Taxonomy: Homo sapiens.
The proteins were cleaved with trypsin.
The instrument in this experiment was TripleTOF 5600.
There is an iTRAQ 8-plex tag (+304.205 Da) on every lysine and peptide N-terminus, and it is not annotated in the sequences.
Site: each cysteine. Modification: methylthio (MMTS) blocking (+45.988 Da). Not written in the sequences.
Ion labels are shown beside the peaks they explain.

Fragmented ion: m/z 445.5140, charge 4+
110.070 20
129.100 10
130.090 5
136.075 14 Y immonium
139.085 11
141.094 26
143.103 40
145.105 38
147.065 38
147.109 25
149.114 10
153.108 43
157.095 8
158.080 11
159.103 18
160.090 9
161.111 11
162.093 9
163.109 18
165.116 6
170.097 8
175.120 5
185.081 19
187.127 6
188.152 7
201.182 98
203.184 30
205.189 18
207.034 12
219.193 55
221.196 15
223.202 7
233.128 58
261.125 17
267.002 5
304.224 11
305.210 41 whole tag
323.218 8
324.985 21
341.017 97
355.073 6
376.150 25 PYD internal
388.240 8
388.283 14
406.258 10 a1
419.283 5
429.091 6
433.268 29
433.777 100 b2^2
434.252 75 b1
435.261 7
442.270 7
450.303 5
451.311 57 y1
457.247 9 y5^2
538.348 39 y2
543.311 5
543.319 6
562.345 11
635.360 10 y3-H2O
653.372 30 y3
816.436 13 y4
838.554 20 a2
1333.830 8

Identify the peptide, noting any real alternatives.
  EKPYDSK: 99%

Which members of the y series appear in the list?
y1, y2, y3, y4 and y5.

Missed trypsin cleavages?
No missed cleavages.

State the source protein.
Epithelial cell adhesion molecule (EPCAM, P16422), residues 154 to 160.

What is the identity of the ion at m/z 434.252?
m/z 434.252 is b1: the first residue (E), charge 1+.